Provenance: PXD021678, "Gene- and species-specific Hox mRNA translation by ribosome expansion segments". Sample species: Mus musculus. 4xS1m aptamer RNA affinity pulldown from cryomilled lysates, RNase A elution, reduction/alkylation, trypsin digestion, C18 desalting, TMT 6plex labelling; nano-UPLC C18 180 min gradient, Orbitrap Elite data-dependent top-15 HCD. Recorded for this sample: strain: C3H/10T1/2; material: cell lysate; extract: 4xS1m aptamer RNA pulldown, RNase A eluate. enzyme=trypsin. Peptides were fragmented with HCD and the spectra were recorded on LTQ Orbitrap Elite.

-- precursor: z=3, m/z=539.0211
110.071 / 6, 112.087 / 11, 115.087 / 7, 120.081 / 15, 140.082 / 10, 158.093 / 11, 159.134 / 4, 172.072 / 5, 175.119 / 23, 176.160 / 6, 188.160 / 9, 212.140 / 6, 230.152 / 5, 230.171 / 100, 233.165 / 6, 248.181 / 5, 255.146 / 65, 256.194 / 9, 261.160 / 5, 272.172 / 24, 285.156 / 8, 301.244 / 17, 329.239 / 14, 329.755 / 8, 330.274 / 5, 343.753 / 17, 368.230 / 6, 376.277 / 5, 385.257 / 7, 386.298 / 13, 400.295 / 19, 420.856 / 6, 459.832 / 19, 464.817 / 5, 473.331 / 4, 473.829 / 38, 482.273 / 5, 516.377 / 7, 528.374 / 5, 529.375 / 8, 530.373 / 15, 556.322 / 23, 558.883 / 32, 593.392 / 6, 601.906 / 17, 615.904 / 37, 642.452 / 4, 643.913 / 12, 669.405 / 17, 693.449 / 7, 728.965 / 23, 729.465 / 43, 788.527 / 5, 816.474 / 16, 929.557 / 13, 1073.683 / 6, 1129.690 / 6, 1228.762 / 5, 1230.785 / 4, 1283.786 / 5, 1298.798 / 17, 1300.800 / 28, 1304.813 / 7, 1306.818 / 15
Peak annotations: tag ion (230.17) | y2-NH3 (255.15) | b4 2+ (473.83) | b7 2+ (615.90) | b6 2+ (558.88) | y2 (272.17) | y1 (175.12) | y5 (556.32) | b3 2+ (400.30) | a1 (301.24) | y6 (669.41) | b2 2+ (343.75) | y7 (816.47) | b5 2+ (530.37) | F immonium (120.08) | b1 (329.24) | y8 (929.56) | y9 2+ (643.91) | y1-NH3 (158.09) | R-NH3 immonium (112.09) | IGN internal (285.16) | y3 (385.26) | y3-NH3 (368.23) | LF-CO internal (233.17) | y4-NH3 (482.27) | LF internal (261.16) | GN internal (172.07)
Rank 1: (tmt)-VK(tmt)LFIGNLPR 99%
Mods: a TMT 6/10/11-plex tag on the N-terminus and a TMT 6/10/11-plex tag on K2 | Elemental formula: C71[13C]8H133N17[15N]2O16 | Theoretical neutral mass: 1614.0387 Da | Error: +1.7 ppm | Bond coverage: 9 of 9 | Residues the ladder does not order: none